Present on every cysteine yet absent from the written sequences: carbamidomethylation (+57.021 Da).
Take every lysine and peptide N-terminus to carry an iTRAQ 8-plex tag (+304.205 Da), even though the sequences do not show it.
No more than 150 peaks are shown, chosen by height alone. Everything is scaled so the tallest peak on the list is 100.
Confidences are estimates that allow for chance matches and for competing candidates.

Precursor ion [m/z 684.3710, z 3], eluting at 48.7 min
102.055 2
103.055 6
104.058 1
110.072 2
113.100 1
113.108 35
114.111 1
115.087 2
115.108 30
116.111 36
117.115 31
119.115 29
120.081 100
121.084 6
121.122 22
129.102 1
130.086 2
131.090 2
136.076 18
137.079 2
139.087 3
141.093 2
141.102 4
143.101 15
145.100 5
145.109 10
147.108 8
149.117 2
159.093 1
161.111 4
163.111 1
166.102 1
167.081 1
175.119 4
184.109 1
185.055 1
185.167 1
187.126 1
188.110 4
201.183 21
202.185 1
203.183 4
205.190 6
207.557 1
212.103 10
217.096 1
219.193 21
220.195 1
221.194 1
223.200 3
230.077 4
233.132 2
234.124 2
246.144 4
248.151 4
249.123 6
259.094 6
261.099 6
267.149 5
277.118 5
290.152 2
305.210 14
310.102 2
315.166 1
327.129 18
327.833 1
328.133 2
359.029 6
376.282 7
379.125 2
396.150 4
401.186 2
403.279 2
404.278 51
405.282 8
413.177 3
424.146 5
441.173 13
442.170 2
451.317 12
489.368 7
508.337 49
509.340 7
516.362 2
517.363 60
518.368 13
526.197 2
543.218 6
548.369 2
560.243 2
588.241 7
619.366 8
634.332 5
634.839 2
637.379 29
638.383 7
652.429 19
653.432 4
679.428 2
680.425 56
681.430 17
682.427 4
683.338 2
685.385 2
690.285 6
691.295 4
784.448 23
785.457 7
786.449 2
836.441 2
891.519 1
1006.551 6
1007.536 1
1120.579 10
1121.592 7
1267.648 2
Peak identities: 102.055 -> Imm-E, 113.108 -> reporter, 114.111 -> reporter, 115.108 -> reporter, 116.111 -> reporter, 117.115 -> reporter, 119.115 -> reporter, 121.122 -> reporter, 136.076 -> Imm-Y, 137.079 -> Imm-Y 13C, 184.109 -> PN-CO internal, 212.103 -> PN internal, 230.077 -> ND internal, 249.123 -> FE-CO internal, 277.118 -> FE internal, 305.210 -> cleaved tag, 327.129 -> PND internal, 328.133 -> PND internal 13C, 376.282 -> a1, 404.278 -> b1, 405.282 -> b1 13C, 441.173 -> PNDN internal, 451.317 -> y1, 489.368 -> a2, 508.337 -> y2, 509.340 -> y2 13C, 517.363 -> b2, 518.368 -> b2 13C, 588.241 -> PNDNF internal, 619.366 -> y3-H2O, 637.379 -> y3, 638.383 -> y3 13C, 652.429 -> a3, 653.432 -> a3 13C, 680.425 -> b3, 681.430 -> b3 13C, 682.427 -> b3 13C2, 784.448 -> y4, 785.457 -> y4 13C, 891.519 -> b5, 1006.551 -> b6, 1120.579 -> b7, 1121.592 -> b7 13C, 1267.648 -> b8
Match: VLYPNDNFFEGK
Probability correct: 99%
Formula: C82[13C]14H143N21[15N]2O26
Monoisotopic mass: 2050.0985 Da
Cleavages seen: 10 of 11
Precursor neutral mass: 2050.091 Da

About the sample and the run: Digested with trypsin. Instrument of acquisition: Q Exactive.